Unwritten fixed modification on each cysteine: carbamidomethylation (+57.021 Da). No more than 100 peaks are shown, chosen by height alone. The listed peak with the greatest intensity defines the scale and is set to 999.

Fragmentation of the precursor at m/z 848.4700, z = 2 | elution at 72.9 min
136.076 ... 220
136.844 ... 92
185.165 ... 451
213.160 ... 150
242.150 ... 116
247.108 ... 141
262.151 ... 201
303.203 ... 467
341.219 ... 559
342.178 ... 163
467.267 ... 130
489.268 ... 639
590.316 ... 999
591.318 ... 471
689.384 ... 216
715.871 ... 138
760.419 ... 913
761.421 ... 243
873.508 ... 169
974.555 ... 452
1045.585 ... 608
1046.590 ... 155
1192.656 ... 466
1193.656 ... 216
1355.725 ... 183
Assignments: 303.20 = y2 +K[Formyl]K; 489.27 = y4 +GE; 590.32 = y5 +T; 689.38 = y6 +V; 760.42 = y7 +A; 873.51 = y8 +I; 974.56 = y9 +T; 1045.59 = y10 +A; 1192.66 = y11 +F; 1355.73 = y12 +Y; 213.16 = b2 +VI; 341.22 = b3 +Q; 185.17 = a2; 242.15 = int(IQ); 136.08 = imm(Y); 591.32 = y5+i; 761.42 = y7+i; 1046.59 = y10+i; 1193.66 = y11+i
Suggested sequence: VIQYFATIAVTGEK[Formyl]K [85%]
Elemental formula: C79H126N18O23
Theoretical neutral mass: 1694.9243 Da
Error: +0.7 ppm
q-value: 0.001
Taxon: Mus musculus
Measured neutral mass: 1694.925 Da
Order taken from the database: V1-I2, G12-E13, K14-K15

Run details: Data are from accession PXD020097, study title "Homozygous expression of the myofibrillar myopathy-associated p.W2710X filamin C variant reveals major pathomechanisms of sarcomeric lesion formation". This sample is of Mus musculus origin. Sample conditions: material: soleus muscle fiber sarcoplasm, laser-microdissected; extract: tryptic digest. Proteins were digested with trypsin. Acquisition instrument: Q Exactive.